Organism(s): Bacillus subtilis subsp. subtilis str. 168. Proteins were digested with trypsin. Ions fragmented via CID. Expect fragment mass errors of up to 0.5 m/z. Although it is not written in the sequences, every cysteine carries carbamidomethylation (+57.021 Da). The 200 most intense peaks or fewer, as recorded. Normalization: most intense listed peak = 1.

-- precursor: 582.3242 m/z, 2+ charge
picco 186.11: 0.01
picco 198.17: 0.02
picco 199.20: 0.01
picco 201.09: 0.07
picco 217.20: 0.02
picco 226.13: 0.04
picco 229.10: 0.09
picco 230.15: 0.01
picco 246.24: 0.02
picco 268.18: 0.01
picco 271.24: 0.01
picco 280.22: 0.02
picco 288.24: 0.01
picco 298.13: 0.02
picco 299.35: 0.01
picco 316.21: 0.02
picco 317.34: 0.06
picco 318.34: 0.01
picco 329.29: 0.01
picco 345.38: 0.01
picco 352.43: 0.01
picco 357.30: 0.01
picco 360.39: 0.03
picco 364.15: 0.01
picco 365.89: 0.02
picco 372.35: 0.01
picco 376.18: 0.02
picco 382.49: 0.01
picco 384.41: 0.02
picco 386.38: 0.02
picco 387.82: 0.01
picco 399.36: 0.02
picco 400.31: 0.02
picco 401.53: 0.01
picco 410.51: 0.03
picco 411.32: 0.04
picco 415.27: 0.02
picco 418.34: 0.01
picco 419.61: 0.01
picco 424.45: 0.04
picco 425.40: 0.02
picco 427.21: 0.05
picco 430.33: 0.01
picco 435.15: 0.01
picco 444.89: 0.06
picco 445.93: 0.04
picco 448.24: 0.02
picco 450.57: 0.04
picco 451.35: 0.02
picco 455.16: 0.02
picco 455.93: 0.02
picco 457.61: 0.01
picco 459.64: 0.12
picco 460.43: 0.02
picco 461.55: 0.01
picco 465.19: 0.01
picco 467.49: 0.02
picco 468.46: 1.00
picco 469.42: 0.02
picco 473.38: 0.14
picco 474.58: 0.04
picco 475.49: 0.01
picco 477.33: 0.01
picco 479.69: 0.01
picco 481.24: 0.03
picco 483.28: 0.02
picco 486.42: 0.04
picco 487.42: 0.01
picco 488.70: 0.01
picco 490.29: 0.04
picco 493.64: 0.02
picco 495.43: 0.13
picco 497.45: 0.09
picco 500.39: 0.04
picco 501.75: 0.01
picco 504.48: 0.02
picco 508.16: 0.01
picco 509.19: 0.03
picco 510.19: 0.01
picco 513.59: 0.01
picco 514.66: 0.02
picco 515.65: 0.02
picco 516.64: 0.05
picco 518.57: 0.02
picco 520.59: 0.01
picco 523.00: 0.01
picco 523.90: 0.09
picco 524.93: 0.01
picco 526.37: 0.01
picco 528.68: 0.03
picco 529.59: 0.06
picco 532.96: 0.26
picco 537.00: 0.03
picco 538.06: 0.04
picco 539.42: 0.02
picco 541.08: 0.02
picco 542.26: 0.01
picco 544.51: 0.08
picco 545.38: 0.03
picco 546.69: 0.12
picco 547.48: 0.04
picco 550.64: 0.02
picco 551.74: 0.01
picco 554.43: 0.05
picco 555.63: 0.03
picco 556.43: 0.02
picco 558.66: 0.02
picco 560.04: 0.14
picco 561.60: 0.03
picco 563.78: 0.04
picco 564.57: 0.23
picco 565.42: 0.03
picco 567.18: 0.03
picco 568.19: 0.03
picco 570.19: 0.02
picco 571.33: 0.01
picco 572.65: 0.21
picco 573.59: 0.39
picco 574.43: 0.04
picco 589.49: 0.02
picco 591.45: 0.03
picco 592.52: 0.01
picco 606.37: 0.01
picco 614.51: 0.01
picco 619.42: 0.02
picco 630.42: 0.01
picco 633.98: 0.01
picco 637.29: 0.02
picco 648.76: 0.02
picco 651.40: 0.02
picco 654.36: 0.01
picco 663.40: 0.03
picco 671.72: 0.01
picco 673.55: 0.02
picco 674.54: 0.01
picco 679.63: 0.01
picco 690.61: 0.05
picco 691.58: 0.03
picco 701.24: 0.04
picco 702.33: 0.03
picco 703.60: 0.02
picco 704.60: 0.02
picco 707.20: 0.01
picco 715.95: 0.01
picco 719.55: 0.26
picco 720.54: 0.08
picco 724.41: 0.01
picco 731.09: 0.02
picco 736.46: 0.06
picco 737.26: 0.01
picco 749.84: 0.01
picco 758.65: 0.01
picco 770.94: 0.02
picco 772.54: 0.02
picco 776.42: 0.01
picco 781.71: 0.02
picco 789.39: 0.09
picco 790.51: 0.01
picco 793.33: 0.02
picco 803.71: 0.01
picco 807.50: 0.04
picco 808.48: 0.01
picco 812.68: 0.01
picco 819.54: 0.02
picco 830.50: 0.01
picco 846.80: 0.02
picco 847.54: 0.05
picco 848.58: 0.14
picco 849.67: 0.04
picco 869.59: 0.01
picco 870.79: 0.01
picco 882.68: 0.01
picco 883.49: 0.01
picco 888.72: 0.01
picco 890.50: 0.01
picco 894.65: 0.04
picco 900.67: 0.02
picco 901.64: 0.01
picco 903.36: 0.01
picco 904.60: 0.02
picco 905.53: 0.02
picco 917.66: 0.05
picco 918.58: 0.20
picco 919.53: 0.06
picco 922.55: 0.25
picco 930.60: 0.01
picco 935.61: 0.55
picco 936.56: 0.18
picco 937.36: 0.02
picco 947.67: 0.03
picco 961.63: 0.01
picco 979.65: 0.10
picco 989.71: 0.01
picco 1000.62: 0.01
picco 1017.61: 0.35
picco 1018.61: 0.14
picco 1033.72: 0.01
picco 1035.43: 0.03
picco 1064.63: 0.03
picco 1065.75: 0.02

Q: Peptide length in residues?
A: 10 residues.

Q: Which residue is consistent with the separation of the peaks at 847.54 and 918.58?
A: Taking the difference yields 71.04, in agreement with alanine (A), residue mass 71.04.

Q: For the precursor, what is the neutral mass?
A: By the relation M = (m/z − 1.00728) × 2, M is 1162.634 Da.

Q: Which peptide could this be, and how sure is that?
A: VESEFVRAVK 99%

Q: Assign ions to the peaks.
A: 317.34: y3; 473.38: y4; 719.55: y6; 848.58: y7; 935.61: y8; 468.46: y8 2+; 1064.63: y9; 532.96: y9 2+; 229.10: b2; 316.21: b3; 847.54: b7; 918.58: b8; 1017.61: b9; 917.66: y8-H2O; 523.90: y9-H2O 2+; 427.21: b4-H2O; 663.40: a6; 819.54: a7; 573.59: parent-H2O 2+; 474.58: y4 isotope; 720.54: y6 isotope; 849.67: y7 isotope; 919.53: b8 isotope; 936.56: y8 isotope; 1018.61: b9 isotope; 1065.75: y9 isotope